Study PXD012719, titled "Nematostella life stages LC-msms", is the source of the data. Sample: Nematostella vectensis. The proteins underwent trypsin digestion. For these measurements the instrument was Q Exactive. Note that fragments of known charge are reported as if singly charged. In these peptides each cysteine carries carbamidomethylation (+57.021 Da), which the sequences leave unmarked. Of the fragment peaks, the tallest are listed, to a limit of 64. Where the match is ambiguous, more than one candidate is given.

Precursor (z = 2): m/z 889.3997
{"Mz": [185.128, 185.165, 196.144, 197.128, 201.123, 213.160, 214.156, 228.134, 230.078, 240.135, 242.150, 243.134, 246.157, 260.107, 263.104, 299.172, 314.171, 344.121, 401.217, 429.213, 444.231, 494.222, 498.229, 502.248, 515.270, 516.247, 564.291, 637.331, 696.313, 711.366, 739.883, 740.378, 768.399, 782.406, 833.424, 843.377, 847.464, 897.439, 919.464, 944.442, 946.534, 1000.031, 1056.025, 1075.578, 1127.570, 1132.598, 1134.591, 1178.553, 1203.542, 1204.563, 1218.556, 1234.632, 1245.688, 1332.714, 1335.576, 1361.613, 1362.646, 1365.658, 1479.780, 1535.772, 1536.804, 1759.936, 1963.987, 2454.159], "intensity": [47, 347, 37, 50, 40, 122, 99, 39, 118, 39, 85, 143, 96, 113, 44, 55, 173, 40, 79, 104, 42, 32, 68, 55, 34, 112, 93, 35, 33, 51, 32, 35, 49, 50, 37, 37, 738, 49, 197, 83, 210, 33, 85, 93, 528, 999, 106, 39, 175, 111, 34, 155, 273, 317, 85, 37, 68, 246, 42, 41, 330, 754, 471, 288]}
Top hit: ALMQMMQTFSADFEK
Assignment confidence: good, 90%
PTMs: none | Calculated monoisotopic mass: 1776.7885 Da | Matched intensity: 5% | Bond coverage: 6 of 14 | Protein: dynamin GTPase (NEMVEDRAFT_v1g174867, A7SVT4) | Location: 328-342
Ion assignments: 696.313 (y6+), 843.377 (y7+), 944.442 (y8+), 1203.542 (y10+), 185.128 (b2+), 444.231 (b4+)